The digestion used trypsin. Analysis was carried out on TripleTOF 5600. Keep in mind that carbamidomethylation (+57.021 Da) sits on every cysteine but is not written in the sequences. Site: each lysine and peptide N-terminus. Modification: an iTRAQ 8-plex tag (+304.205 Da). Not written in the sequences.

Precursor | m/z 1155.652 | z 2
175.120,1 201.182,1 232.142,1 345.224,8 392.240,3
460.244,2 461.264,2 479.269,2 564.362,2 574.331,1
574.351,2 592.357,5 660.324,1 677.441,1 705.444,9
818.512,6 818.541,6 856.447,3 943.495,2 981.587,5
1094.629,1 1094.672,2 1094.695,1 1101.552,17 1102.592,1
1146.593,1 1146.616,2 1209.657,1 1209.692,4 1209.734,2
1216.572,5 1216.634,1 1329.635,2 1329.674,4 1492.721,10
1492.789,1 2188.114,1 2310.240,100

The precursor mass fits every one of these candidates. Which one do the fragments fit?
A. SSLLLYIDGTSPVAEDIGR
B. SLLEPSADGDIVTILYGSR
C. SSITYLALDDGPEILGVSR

Option A: SSLLLYIDGTSPVAEDIGR. Number of matched b and y ions: 19 for A, 2 for B and 4 for C.

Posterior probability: 99%
What each peak is: y1+ (175.120); y2+ (232.142); y3+ (345.224); b1+ (392.240); y4+ (460.244); b2-H2O+ (461.264); b2+ (479.269); a3+ (564.362); b3-H2O+ (574.351); b3+ (592.357); y6+ (660.324); b4+ (705.444); b5+ (818.541); y8+ (856.447); y9+ (943.495); b6+ (981.587); b7+ (1094.672); y11+ (1101.552); p-H2O++ (1146.616); b8+ (1209.692); y12+ (1216.572); y13+ (1329.674); y14+ (1492.721); p+ (2310.240)